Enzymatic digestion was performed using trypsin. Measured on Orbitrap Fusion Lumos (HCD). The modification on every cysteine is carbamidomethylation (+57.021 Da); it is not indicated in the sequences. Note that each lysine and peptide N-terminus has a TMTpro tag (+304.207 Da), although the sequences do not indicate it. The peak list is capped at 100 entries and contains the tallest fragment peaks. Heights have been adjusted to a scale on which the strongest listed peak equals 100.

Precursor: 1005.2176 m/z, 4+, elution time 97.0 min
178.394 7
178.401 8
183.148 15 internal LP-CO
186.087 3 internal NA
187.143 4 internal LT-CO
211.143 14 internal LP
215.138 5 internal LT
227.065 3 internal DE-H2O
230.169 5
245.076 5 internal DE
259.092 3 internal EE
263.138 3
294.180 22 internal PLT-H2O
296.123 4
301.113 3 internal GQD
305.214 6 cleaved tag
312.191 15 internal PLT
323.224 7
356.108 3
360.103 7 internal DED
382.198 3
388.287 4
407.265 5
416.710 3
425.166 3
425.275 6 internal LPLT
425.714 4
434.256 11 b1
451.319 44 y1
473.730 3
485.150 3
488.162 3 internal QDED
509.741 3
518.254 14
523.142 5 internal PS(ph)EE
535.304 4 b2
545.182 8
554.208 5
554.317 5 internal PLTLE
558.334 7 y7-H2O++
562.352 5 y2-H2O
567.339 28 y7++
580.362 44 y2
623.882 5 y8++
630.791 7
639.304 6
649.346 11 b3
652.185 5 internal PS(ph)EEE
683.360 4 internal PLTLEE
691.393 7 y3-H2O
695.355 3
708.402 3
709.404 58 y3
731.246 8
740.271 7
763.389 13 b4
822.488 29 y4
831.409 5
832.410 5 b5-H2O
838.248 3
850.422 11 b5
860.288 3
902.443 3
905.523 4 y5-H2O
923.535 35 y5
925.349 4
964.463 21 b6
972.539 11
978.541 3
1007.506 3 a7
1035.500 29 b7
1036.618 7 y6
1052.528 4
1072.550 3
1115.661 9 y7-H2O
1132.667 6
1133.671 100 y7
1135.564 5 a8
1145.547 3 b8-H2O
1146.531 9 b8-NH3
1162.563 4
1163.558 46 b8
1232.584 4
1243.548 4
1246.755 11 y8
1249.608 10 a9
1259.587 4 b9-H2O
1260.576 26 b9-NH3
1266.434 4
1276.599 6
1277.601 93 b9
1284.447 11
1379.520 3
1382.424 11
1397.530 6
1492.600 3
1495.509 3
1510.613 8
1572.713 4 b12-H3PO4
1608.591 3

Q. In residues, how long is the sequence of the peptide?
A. Length: 30 residues.

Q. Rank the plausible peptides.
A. ETNNSNAQNPS(ph)EEEGEGQDEDILPLTLEEK - very high

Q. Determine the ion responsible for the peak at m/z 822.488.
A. Identity of m/z 822.488: y4 - the last 4 residues (LEEK), charge 1+.